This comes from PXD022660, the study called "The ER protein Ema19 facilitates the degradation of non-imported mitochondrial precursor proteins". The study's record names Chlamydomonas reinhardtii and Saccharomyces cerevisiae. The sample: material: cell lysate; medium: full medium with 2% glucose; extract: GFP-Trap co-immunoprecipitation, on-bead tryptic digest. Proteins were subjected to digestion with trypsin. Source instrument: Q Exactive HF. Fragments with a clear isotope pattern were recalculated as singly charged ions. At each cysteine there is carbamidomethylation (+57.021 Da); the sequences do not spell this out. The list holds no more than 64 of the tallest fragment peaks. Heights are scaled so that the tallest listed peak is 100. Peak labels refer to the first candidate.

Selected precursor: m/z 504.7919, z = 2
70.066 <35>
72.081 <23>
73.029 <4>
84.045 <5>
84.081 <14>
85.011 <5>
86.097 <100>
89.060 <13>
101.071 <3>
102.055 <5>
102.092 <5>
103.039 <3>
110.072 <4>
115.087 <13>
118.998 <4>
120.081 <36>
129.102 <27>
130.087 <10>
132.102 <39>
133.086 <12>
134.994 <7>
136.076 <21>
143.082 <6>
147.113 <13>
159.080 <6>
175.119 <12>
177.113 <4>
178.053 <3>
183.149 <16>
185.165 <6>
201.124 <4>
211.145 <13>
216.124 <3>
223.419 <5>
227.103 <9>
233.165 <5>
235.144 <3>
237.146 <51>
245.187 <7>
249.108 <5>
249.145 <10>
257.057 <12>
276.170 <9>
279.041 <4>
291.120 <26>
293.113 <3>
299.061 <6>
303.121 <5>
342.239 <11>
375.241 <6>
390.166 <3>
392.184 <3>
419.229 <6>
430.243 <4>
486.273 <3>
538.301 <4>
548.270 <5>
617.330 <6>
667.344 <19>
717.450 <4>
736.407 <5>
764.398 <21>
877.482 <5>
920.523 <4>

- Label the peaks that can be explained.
  132.10: y1+ +L, 245.19: y2+ +L, 342.24: y3+ +P, 276.17: b2+ +FK, 375.24: b3+ +V, 538.30: b4+ +Y, 667.34: b5+ +E, 764.40: b6+ +P, 877.48: b7+ +L, 430.24: b7-H2O++, 736.41: a6+, 183.15: int. PL-CO, 211.15: int. PL, 227.10: int. EP, 293.11: int. YE, 390.17: int. YEP, 392.18: int. VYE, 70.07: imm(P), 72.08: imm(V), 84.05: imm(E-H2O), 84.08: imm(K-NH3), 86.10: imm(L/I), 102.06: imm(E), 120.08: imm(F), 136.08: imm(Y)

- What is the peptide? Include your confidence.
  FKVYEPLL (confident, 98%)

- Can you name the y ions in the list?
  y1, y2 and y3.